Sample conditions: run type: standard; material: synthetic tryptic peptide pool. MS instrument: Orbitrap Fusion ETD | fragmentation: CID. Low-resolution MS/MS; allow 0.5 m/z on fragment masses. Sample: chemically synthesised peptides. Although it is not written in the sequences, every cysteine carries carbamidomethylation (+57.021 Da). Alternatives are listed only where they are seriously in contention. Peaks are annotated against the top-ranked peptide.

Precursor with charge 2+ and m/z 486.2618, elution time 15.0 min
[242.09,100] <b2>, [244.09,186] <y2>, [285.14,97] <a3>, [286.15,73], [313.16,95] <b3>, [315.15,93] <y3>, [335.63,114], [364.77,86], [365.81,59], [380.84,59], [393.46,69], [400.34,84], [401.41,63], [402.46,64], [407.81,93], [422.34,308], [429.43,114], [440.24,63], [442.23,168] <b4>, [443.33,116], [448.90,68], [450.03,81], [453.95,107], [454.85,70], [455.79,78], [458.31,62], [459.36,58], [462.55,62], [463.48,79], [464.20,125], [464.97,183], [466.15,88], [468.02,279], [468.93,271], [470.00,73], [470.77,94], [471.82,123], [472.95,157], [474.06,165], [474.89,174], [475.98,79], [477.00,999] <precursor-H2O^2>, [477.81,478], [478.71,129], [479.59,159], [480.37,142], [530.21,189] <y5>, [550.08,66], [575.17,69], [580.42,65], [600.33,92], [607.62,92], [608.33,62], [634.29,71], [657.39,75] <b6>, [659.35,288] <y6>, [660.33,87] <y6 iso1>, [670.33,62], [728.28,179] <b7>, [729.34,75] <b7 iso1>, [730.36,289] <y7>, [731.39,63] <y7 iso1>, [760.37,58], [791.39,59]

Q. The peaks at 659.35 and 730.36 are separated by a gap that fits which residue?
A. Delta = 71.01; match: alanine (A) (residue mass 71.04).

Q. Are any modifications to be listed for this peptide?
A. No, nothing to report.

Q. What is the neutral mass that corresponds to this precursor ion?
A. Computed: 970.509 Da. Method: (m/z − 1.00728) × 2.

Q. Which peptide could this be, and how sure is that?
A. LQAESQAPK (prob. 99%)